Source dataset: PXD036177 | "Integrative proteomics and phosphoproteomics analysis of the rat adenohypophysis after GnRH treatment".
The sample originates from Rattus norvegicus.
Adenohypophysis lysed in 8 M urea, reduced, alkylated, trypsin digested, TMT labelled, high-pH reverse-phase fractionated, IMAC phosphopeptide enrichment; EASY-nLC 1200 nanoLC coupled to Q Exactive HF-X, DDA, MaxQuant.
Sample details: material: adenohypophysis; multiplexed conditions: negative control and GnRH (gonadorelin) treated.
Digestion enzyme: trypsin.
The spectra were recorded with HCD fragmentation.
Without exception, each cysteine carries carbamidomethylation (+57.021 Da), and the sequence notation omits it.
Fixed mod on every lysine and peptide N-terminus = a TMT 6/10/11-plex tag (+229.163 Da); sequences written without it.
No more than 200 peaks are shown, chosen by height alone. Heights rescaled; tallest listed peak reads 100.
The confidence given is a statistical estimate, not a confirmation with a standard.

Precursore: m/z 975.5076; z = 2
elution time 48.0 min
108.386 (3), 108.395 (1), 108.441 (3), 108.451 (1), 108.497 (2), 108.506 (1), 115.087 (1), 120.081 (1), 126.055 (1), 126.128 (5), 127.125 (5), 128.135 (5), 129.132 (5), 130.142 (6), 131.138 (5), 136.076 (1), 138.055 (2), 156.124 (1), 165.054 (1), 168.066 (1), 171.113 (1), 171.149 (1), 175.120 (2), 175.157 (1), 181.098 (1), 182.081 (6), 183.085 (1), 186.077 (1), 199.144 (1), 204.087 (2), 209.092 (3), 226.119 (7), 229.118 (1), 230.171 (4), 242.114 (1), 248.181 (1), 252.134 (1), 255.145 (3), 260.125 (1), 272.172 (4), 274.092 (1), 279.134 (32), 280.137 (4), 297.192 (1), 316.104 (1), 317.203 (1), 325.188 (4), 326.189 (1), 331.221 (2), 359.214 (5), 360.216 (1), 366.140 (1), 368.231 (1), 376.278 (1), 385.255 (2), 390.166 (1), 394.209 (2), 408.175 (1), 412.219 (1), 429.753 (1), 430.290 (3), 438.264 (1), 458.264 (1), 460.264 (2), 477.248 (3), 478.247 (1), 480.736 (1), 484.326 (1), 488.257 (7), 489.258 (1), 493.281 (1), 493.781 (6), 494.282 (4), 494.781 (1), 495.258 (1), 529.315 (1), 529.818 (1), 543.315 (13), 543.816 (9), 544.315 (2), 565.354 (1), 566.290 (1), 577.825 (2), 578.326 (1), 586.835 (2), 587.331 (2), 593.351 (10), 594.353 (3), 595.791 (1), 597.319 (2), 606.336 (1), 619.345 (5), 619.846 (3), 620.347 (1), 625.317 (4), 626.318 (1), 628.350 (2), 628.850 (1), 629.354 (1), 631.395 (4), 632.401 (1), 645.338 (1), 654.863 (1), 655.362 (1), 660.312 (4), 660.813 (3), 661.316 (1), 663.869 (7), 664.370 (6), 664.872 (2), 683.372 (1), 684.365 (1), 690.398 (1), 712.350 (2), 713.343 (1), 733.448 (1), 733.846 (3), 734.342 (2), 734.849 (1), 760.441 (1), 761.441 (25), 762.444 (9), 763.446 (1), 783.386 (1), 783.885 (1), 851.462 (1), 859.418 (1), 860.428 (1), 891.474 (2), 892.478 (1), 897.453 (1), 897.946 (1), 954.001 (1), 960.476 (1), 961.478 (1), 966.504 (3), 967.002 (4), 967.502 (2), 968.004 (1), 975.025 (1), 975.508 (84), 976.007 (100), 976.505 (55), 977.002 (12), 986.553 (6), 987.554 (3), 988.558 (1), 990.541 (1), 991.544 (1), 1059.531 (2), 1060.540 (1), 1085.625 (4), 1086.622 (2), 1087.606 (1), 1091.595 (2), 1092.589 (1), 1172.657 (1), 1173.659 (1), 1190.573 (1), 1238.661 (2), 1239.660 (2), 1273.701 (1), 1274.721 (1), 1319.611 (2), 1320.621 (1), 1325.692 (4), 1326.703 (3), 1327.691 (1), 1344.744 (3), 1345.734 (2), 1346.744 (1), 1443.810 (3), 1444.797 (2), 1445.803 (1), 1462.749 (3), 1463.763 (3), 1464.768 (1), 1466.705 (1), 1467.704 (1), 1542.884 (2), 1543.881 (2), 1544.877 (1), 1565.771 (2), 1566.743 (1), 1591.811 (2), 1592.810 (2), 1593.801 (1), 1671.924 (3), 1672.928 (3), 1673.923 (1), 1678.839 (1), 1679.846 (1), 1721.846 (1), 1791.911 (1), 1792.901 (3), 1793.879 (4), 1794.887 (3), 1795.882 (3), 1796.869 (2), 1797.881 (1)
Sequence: EEHSFTVMEFVLPR, 0.99
Chemical formula: C86[13C]4H137N20[15N]O25S
Calculated mass: 1948.9920 Da
Error: +4.4 ppm
Cleavages seen: 13 of 13
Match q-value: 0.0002
Observed mass: 1949.001 Da
Residues the ladder does not order: none
Peak labels: 120.081 [Imm-F]; 126.128 [reporter ion]; 127.125 [reporter ion]; 128.135 [reporter ion]; 129.132 [reporter ion]; 130.142 [reporter ion]; 131.138 [reporter ion]; 175.120 [y1]; 230.171 [whole tag]; 255.145 [y2-NH3]; 272.172 [y2]; 331.221 [a1]; 359.214 [b1]; 360.216 [b1 iso1]; 368.231 [y3-NH3]; 385.255 [y3]; 460.264 [a2]; 484.326 [y4]; 488.257 [b2]; 489.258 [b2 iso1]; 595.791 [b8 2+]; 597.319 [a3]; 625.317 [b3]; 626.318 [b3 iso1]; 631.395 [y5]; 632.401 [y5 iso1]; 660.312 [b9 2+]; 660.813 [b9 2+ iso1]; 661.316 [b9 2+ iso2]; 712.350 [b4]; 733.846 [b10 2+]; 734.342 [b10 2+ iso1]; 734.849 [b10 2+ iso2]; 760.441 [y6]; 783.386 [b11 2+]; 783.885 [b11 2+ iso1]; 859.418 [b5]; 860.428 [b5 iso1]; 891.474 [y7]; 892.478 [y7 iso1]; 960.476 [b6]; 961.478 [b6 iso1]; 966.504 [parent-H2O 2+]; 967.002 [parent-NH3 2+]; 967.502 [parent-NH3 2+ iso1]; 968.004 [parent-NH3 2+ iso2]; 975.508 [parent 2+]; 976.007 [parent 2+ iso1]; 976.505 [parent 2+ iso2]; 977.002 [parent 2+ iso3]; 990.541 [y8]; 991.544 [y8 iso1]; 1059.531 [b7]; 1060.540 [b7 iso1]; 1091.595 [y9]; 1092.589 [y9 iso1]; 1190.573 [b8]; 1238.661 [y10]; 1239.660 [y10 iso1]; 1319.611 [b9]; 1320.621 [b9 iso1]; 1325.692 [y11]; 1326.703 [y11 iso1]; 1462.749 [y12]; 1463.763 [y12 iso1]; 1464.768 [y12 iso2]; 1466.705 [b10]; 1467.704 [b10 iso1]; 1565.771 [b11]; 1591.811 [y13]; 1592.810 [y13 iso1]; 1593.801 [y13 iso2]; 1678.839 [b12]; 1679.846 [b12 iso1]